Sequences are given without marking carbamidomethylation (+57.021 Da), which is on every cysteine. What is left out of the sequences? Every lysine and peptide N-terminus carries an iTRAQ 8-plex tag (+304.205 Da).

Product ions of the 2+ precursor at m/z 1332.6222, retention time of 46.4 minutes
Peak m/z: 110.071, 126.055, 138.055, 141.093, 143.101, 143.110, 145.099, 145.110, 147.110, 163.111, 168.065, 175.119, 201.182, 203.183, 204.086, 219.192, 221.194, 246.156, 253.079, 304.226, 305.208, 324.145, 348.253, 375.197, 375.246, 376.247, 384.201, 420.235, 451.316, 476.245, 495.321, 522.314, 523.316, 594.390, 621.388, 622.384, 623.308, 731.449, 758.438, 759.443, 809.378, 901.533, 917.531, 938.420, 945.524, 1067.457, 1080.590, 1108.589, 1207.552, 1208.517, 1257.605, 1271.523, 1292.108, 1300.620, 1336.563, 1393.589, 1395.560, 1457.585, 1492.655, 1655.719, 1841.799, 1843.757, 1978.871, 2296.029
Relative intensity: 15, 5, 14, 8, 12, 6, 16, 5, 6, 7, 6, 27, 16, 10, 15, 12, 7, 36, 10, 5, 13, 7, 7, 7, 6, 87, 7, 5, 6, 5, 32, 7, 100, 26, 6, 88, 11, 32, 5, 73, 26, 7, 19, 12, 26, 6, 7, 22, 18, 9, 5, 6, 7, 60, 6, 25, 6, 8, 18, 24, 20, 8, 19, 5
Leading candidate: AFVHWYVGEGM(+15.99)EEGEFTEAR (confidence 99%)
Intensity explained: 74%
Backbone bonds with an ion: 16 of 19
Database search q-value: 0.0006
Neutral mass: 2663.230 Da
Ion assignments: {"imm. H": 110.071, "y1": 175.119, "y2": 246.156, "internal HW": 324.145, "a1": 348.253, "y3": 375.197, "b1": 376.247, "internal FVH": 384.201, "y4": 476.245, "a2": 495.321, "b2": 523.316, "a3": 594.390, "b3": 622.384, "y5": 623.308, "a4": 731.449, "b4": 759.443, "y7": 809.378, "a5": 917.531, "y8": 938.420, "b5": 945.524, "y9": 1067.457, "a6": 1080.590, "b6": 1108.589, "y11": 1271.523, "p-CH4SO++": 1300.620, "y12-CH4SO": 1336.563, "y13-CH4SO": 1393.589, "y13": 1457.585, "y14-CH4SO": 1492.655, "y15-CH4SO": 1655.719, "y16-CH4SO": 1841.799}

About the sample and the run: The sample material stems from Penaeus vannamei. Sample details: material: hepatopancreas; treatment: white spot syndrome virus infection; time: 12 h post infection. The proteins underwent trypsin digestion. Spectra from Q Exactive HF.